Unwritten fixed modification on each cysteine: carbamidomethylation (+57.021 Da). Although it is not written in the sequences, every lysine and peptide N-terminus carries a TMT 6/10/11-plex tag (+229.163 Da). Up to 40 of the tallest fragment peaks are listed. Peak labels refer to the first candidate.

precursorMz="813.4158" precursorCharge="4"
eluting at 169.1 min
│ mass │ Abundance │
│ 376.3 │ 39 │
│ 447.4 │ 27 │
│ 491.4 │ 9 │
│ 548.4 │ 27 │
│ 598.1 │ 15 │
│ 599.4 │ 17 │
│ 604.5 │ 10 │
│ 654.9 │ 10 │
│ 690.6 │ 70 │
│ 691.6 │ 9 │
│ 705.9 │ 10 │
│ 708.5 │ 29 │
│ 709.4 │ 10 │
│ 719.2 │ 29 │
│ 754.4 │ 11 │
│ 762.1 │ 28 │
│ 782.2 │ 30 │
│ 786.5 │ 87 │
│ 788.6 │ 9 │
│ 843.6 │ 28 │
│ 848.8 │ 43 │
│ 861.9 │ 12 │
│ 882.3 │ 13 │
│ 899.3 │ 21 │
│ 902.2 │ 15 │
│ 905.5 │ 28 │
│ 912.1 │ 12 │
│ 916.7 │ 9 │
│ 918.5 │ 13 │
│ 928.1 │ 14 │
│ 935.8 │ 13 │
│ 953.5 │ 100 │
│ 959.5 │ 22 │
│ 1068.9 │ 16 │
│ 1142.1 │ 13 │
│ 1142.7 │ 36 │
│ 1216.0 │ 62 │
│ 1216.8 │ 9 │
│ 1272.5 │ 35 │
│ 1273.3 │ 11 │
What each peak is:
376.3	y1 +K
447.4	y2 +A
548.4	y3 +T
708.5	y4 +C
905.5	b7
598.1	b10^2 +SMA
654.9	b11^2 +N
690.6	b12^2 +A
719.2	b13^2 +G
1068.9	b20^2
1142.1	b21^2 +F
1216.0	b22^2 +F
1272.5	b23^2 +I
604.5	b4-18
709.4	y4 iso1
Proposed sequence: HTGPGILSMANAGPNTN[Deamidated]GSQFFICTAK, 65%; HTGPGILSMANAGPN[Deamidated]TNGSQFFICTAK, 10%; HTGPGILSMAN[Deamidated]AGPNTNGSQFFICTAK, 5%
Same sequence; the site is what is uncertain.
Precursor neutral mass: 3249.634 Da

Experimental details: The sample originates from Homo sapiens. Recorded for this sample: run type: fraction series; strain: Jurkat; material: cells; health: T-cell acute lymphoblastic leukemia cell line; time: 4 hours; tmt channels: vehicle (DMSO) x3, ALV1 1 µM, ALV2 1 µM; fraction: 12. The digest was prepared with trypsin. The measurements used Orbitrap Fusion Lumos as the mass spectrometer and CID for fragmentation. Fragment m/z values are accurate only to about 0.5.